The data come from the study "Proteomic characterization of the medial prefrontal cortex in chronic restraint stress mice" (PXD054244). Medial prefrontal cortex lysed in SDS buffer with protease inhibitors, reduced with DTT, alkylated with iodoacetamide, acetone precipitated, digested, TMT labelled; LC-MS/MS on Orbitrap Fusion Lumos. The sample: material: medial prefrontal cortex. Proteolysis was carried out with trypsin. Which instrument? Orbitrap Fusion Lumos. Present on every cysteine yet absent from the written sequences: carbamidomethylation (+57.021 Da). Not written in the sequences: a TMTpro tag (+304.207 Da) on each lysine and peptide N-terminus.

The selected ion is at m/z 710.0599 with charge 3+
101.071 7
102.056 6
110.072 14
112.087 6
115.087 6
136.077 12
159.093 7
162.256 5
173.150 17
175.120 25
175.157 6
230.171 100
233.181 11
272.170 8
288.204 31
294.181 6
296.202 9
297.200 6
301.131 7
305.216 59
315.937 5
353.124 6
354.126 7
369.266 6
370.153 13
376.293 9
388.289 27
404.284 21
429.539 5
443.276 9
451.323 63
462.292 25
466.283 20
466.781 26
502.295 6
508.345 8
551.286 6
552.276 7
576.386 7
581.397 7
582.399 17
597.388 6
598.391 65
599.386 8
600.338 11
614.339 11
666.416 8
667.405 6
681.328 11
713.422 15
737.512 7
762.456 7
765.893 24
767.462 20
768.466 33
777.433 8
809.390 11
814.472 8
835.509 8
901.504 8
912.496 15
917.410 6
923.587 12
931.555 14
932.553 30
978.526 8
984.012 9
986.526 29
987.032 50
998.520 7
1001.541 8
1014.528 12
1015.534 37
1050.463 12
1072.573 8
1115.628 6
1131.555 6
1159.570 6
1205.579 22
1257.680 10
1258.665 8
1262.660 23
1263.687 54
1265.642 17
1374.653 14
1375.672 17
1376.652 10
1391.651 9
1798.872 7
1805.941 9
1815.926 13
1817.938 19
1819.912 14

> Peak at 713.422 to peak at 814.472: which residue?
With a residue mass of 101.048, threonine (T) matches the gap of 101.050.

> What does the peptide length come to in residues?
The peptide has 11 residues.

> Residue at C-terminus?
That is lysine (K).

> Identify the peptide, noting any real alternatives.
KADGSCSTDFK (near certain)

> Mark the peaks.
tag ion (305.216), b1++ (369.266), y1 (451.323), b3++ (462.292), y2 (598.391), b6++ (614.339), y3 (713.422), b1 (737.512), b9++ (765.893), y4 (814.472), y5 (901.504), b3 (923.587), y7-NH3 (1131.555), y8 (1205.579), y10 (1391.651)

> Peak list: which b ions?
b1, b3, b6 and b9.